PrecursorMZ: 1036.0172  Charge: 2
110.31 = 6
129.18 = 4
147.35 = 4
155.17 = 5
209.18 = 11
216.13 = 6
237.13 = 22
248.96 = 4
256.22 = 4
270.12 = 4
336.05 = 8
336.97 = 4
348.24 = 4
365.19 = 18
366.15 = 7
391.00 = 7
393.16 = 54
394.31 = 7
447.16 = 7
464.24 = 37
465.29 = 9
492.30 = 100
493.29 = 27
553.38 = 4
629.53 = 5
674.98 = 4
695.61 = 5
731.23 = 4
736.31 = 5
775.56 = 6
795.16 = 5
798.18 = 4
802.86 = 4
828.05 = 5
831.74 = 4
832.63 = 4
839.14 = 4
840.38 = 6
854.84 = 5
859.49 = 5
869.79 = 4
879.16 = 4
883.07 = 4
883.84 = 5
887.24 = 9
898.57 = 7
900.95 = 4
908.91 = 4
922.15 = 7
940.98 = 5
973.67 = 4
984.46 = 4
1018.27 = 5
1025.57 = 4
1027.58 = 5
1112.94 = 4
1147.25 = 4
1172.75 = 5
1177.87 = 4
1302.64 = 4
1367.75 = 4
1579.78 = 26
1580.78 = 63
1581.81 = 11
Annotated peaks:
- y13, 1367.75
- y15 +PD, 1579.78
- b3 +GVV, 256.22
- b4 +H, 393.16
- b5 +V, 492.30
- b10-H2O, 973.67
- a4, 365.19
- a5, 464.24
- b4 isotope, 394.31
- b5 isotope, 493.29
Best hit: GVVHVPDSISDETAAAMMLK (90%)
Molecular formula: C88H147N23O30S2; Theoretical neutral mass: 2070.0126 Da; Precursor error: +3.5 ppm; Share of listed intensity explained: 44%; Bonds covered: 4 of 19; Neutral mass: 2070.020 Da; Residues whose order the peaks leave open: G1-V3, P6-D7, S8-K20

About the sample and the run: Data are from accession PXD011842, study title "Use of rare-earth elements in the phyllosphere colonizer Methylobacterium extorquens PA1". Origin (species): Methylorubrum extorquens PA1. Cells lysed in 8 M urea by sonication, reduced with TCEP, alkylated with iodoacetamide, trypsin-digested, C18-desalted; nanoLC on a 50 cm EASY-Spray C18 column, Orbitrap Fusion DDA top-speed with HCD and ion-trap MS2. Digestion enzyme: trypsin. Instrument used: Orbitrap Fusion. Fragmentation used: HCD. Fragment masses are of low resolution, good to about 0.5 m/z.